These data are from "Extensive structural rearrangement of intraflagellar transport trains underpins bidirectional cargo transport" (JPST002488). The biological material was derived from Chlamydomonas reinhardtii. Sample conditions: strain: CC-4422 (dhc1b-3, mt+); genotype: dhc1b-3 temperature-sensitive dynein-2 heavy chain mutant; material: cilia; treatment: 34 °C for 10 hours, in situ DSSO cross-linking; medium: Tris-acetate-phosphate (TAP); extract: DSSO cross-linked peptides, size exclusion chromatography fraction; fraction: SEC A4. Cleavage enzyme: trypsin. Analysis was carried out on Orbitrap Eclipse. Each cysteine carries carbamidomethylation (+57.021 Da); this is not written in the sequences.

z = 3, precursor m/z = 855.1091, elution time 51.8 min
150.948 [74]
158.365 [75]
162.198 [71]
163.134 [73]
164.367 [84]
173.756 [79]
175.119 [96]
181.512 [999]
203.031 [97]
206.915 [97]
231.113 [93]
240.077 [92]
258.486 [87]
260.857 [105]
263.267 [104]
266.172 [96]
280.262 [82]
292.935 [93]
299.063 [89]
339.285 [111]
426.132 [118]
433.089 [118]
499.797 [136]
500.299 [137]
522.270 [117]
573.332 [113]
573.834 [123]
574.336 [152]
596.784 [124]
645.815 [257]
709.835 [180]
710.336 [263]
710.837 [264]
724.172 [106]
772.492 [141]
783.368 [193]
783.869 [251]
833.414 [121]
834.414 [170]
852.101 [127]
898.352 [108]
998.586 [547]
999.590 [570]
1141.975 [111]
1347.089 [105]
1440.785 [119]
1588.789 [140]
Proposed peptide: LPADEGHLPMEVEFPEGTIIGLAK (toss-up, 60%); or something else (toss-up, 40%)
Precursor neutral mass: 2562.305 Da
Peak identities:
150.948 [74] none
158.365 [75] none
162.198 [71] none
163.134 [73] none
164.367 [84] none
173.756 [79] none
175.119 [96] none
181.512 [999] none
203.031 [97] none
206.915 [97] none
231.113 [93] none
240.077 [92] none
258.486 [87] none
260.857 [105] none
263.267 [104] none
266.172 [96] none
280.262 [82] none
292.935 [93] none
299.063 [89] none
339.285 [111] none
426.132 [118] none
433.089 [118] none
499.797 [136] y10++
500.299 [137] y10++ isotope
522.270 [117] none
573.332 [113] y11++
573.834 [123] y11++ isotope
574.336 [152] y11++ 2nd isotope
596.784 [124] none
645.815 [257] none
709.835 [180] b13++
710.336 [263] b13++ isotope
710.837 [264] b13++ 2nd isotope
724.172 [106] none
772.492 [141] y8
783.368 [193] b14++
783.869 [251] b14++ isotope
833.414 [121] b8
834.414 [170] none
852.101 [127] none
898.352 [108] none
998.586 [547] y10
999.590 [570] y10 isotope
1141.975 [111] none
1347.089 [105] none
1440.785 [119] none
1588.789 [140] none